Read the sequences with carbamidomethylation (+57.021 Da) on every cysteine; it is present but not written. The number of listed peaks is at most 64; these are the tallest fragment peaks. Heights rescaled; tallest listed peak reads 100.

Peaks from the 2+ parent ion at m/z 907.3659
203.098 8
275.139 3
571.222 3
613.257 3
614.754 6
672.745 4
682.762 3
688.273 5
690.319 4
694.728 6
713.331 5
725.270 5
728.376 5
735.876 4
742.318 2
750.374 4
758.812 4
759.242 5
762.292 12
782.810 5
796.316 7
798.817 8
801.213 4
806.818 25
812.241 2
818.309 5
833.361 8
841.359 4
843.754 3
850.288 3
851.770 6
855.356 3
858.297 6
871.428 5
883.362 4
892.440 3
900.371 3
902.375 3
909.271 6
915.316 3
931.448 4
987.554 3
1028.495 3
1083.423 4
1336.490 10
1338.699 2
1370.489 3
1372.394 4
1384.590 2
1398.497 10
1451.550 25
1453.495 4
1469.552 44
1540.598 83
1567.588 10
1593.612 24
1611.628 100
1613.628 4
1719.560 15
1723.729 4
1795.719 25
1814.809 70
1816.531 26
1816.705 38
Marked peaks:
1611.628  b16
1540.598  b15
1469.552  b14
1451.550  b14-H2O
1593.612  b16-H2O
796.316  b7
725.270  b6
1083.423  b10
Best match: EDDHLDASAEGEEAAAPS [possible, 50%]; or something unlisted [possible, 50%]
Precursor neutral mass: 1812.717 Da

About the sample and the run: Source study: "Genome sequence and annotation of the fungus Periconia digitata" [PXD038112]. Origin (species): Periconia digitata. Experimental condition: strain: Y3 (CNCM I-4278); material: mycelium. Protease: trypsin. The instrument in this experiment was timsTOF Pro.